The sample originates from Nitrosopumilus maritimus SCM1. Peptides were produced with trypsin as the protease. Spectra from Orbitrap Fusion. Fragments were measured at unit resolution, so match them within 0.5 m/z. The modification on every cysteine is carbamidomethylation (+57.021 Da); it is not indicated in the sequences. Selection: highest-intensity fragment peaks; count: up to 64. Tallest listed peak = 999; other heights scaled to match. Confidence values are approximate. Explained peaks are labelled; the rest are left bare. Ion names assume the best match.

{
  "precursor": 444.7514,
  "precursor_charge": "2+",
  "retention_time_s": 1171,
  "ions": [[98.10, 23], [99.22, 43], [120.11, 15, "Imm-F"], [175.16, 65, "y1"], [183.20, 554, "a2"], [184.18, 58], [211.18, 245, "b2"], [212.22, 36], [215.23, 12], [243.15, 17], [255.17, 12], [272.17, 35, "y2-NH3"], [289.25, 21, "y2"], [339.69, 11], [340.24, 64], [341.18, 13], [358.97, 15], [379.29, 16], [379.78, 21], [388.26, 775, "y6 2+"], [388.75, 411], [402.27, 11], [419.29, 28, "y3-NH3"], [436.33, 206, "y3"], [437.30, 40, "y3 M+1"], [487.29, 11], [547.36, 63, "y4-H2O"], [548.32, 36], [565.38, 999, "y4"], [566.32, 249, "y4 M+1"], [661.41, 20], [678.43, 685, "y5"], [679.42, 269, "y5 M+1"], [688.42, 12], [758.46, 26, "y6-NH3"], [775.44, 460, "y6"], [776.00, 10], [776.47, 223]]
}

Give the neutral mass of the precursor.
A neutral mass of 887.488 Da follows from (m/z − 1.00728) × 2.

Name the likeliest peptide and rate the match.
IPIEFNR (99%)

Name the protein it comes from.
Copper-binding protein (Nmar_1649, A9A1N0), residues 93 to 99.

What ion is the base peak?
The identity of the m/z 565.38 peak is y4: the last 4 residues (EFNR), charge 1+.

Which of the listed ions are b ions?
b2.

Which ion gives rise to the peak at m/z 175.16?
The signal at m/z 175.16 corresponds to y1, namely the last residue (R), charge 1+.